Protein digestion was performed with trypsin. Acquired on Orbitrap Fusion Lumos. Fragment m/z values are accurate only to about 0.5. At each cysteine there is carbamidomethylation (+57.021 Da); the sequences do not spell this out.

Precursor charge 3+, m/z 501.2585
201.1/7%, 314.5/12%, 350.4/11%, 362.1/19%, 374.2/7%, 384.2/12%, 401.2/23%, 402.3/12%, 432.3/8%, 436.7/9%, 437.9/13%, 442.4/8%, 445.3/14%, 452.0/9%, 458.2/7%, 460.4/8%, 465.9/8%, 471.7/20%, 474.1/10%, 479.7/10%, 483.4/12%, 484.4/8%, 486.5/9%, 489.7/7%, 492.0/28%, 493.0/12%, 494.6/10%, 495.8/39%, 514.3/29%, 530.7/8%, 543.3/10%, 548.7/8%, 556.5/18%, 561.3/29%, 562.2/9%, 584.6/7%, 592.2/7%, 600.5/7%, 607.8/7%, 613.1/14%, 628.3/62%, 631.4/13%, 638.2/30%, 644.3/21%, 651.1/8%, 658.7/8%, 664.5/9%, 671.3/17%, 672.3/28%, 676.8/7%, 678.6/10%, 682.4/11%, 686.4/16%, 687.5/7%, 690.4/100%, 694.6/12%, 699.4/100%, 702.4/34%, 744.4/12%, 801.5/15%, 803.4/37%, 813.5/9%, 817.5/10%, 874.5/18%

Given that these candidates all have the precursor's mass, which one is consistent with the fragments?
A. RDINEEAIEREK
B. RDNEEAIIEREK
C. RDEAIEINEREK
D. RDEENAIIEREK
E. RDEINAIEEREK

Option E. b and y ion matches: 8 for A, 6 for B, 6 for C, 9 for D and 17 for E.

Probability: 99%
Assignments:
- 201.1: b3++
- 350.4: b6++
- 401.2: b3
- 432.3: y3
- 437.9: y7++
- 514.3: b4
- 543.3: y4-H2O
- 561.3: y4
- 562.2: y4 iso1
- 628.3: b5
- 672.3: y5-H2O
- 678.6: b11++
- 690.4: y5
- 699.4: b6
- 803.4: y6
- 874.5: y7